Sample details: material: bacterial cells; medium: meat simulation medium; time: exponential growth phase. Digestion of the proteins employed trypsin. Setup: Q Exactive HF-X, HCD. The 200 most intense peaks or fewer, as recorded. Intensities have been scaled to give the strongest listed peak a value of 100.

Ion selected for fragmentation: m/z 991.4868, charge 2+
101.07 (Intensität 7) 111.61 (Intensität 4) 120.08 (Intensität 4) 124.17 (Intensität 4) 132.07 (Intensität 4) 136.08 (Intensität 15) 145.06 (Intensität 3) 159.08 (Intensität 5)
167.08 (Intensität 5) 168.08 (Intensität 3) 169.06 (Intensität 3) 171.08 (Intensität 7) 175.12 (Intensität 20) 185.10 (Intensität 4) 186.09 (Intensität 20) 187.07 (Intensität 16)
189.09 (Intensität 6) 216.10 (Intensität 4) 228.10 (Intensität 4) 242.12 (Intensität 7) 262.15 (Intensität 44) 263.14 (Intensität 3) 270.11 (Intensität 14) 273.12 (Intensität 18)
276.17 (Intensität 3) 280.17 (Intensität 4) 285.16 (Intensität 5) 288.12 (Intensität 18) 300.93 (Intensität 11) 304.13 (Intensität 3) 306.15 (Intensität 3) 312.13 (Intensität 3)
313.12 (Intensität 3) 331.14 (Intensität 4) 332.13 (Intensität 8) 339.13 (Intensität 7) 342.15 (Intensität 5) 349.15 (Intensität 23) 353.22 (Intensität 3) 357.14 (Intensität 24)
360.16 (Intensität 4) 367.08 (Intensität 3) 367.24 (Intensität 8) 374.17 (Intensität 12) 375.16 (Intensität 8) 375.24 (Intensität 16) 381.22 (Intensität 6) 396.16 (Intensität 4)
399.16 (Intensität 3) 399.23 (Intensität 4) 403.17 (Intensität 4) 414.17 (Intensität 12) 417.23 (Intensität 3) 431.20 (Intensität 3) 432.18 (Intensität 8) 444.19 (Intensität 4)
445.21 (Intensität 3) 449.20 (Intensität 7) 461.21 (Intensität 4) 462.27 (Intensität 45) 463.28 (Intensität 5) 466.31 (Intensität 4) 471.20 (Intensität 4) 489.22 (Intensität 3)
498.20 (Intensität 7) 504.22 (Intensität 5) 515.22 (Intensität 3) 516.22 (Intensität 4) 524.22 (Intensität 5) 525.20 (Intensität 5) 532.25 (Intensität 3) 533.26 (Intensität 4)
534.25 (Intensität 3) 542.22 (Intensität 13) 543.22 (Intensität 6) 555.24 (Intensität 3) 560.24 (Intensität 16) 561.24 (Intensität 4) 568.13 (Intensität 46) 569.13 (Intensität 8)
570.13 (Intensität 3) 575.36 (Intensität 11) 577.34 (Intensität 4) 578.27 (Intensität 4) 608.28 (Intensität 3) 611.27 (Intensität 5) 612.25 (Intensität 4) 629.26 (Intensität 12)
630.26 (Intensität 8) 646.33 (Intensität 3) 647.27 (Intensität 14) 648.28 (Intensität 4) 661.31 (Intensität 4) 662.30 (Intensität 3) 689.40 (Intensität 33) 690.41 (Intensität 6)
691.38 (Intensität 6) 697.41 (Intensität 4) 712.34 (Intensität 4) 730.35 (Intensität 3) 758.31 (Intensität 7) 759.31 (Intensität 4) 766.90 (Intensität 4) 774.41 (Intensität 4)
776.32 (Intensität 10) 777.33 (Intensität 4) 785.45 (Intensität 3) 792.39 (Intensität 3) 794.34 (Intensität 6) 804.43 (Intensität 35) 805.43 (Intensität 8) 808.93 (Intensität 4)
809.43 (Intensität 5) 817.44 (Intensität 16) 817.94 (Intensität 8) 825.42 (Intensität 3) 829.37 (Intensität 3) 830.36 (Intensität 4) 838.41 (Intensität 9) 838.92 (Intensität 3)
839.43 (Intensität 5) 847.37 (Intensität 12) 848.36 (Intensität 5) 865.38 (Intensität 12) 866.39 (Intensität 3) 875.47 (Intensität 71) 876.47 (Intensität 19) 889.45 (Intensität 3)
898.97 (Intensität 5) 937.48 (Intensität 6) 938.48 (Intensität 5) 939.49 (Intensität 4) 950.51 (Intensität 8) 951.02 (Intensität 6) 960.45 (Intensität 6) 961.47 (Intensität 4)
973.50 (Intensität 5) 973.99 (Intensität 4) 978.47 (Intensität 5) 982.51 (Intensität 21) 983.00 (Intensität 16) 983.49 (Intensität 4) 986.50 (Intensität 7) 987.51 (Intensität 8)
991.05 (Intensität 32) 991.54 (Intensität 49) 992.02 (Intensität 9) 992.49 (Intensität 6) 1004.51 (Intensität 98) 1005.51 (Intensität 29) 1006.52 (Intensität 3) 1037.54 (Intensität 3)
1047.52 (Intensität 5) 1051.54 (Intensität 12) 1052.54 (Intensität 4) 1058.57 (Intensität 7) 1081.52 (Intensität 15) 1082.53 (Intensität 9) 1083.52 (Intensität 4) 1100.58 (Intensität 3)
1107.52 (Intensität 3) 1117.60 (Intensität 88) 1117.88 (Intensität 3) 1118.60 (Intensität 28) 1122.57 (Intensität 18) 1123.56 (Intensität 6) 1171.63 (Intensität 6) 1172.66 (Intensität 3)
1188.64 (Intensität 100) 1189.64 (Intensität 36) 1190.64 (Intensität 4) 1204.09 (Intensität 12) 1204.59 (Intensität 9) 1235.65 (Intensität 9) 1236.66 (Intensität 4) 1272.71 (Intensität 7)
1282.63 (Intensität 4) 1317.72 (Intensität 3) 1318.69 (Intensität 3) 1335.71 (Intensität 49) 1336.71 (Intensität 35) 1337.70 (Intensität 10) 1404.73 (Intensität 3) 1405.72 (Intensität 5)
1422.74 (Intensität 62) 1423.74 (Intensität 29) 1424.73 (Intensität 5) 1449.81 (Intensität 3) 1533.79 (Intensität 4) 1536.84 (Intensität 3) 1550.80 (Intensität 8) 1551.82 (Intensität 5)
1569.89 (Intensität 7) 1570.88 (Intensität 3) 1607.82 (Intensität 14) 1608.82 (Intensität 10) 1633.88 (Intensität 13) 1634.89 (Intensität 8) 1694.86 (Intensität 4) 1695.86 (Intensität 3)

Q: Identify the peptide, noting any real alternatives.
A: DATSGQSFALEADNLSISR [almost certain, 99%]

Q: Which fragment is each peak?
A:
- immonium Q, 101.07
- immonium F, 120.08
- internal-SG, 145.06
- a2, 159.08
- b2-H2O, 169.06
- internal-TS-H2O, 171.08
- y1, 175.12
- internal-GQ, 186.09
- b2, 187.07
- internal-TS, 189.09
- internal-QS, 216.10
- y2, 262.15
- b3-H2O, 270.11
- internal-SGQ, 273.12
- b3, 288.12
- internal-SFA, 306.15
- b4-H2O, 357.14
- internal-SGQS, 360.16
- internal-TSGQ, 374.17
- b4, 375.16
- y3, 375.24
- b5-H2O, 414.17
- b5, 432.18
- y4, 462.27
- y4 M+1, 463.28
- a6, 532.25
- b6-H2O, 542.22
- b6, 560.24
- b6 M+1, 561.24
- y5, 575.36
- b7-H2O, 629.26
- b7, 647.27
- y6, 689.40
- y6 M+1, 690.41
- y14-H2O 2+, 766.90
- b8, 794.34
- y7, 804.43
- y7 M+1, 805.43
- b9-H2O, 847.37
- b9-NH3, 848.36
- b9, 865.38
- b9 M+1, 866.39
- y8, 875.47
- y8 M+1, 876.47
- y17-H2O 2+, 889.45
- b10-H2O, 960.45
- b10, 978.47
- y9-H2O, 986.50
- y9-H2O M+1, 987.51
- y9, 1004.51
- y9 M+1, 1005.51
- y9 M+2, 1006.52
- y10-NH3, 1100.58
- y10, 1117.60
- y10 M+1, 1118.60
- y11, 1188.64
- y11 M+1, 1189.64
- y11 M+2, 1190.64
- y12, 1335.71
- y12 M+1, 1336.71
- y12 M+2, 1337.70
- y13-H2O, 1404.73
- y13-NH3, 1405.72
- y13, 1422.74
- y13 M+1, 1423.74
- y14, 1550.80
- y15, 1607.82
- y15 M+1, 1608.82
- y16, 1694.86
- y16 M+1, 1695.86

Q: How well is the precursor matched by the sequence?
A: Error in ppm: +10.2 (calculated m/z 991.4767).

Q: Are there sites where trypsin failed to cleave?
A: No site was missed.

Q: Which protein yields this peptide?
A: Aminopeptidase P family protein (KIJ12_03390, A0A9Q3SY48, Leuconostoc gasicomitatum), residues 94 to 112; number of other genes with the same peptide: 1.